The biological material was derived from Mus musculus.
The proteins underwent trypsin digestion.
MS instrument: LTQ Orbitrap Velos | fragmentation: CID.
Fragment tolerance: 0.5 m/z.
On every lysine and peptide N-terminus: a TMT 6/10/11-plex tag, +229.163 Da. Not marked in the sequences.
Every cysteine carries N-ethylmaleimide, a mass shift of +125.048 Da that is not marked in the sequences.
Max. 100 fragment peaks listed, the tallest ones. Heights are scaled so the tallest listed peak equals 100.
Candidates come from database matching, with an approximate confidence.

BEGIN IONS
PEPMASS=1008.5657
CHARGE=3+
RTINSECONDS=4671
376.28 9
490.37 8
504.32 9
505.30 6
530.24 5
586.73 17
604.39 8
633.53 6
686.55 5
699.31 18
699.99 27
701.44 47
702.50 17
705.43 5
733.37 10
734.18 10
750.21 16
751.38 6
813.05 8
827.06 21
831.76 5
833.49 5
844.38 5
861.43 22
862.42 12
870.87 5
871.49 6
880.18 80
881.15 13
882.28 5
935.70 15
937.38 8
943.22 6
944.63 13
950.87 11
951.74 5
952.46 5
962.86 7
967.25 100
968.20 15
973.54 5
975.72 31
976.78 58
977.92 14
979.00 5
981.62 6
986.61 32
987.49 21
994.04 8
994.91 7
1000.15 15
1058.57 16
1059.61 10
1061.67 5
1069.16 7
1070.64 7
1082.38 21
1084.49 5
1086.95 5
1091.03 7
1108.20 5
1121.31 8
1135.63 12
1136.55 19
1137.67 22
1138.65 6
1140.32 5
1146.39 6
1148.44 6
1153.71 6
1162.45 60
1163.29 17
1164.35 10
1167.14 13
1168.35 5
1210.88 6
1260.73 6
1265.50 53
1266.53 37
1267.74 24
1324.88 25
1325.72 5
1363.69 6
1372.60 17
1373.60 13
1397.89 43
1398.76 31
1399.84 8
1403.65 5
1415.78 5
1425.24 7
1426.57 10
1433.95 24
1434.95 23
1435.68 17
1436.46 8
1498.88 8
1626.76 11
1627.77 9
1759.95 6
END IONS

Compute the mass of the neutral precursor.
Mass (neutral) 3022.675 Da, computed as (m/z − 1.00728) × 3.

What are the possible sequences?
FLNEQFQEPYTPELKPVEK [99%]

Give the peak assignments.
- 880.18: y11++
- 1162.45: b15++
- 1265.50: b8
- 701.44: y4
- 1397.89: y8
- 1266.53: b8 iso1
- 1398.76: y8 iso1
- 1324.88: b18++
- 861.43: b5
- 1082.38: y14++
- 1136.55: b7
- 699.31: y8++
- 702.50: y4 iso1
- 750.21: y9++
- 1058.57: y5
- 935.70: y12-H2O++
- 944.63: y12++
- 1626.76: b11
- 1059.61: y5 iso1
- 733.37: b4
- 376.28: y1
- 1627.77: b11 iso1
- 1498.88: y9
- 490.37: b2
- 844.38: b5-NH3
- 705.43: a4

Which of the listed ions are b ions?
b2, b4, b5, b7, b8, b11, b15 and b18.

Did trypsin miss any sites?
There are none.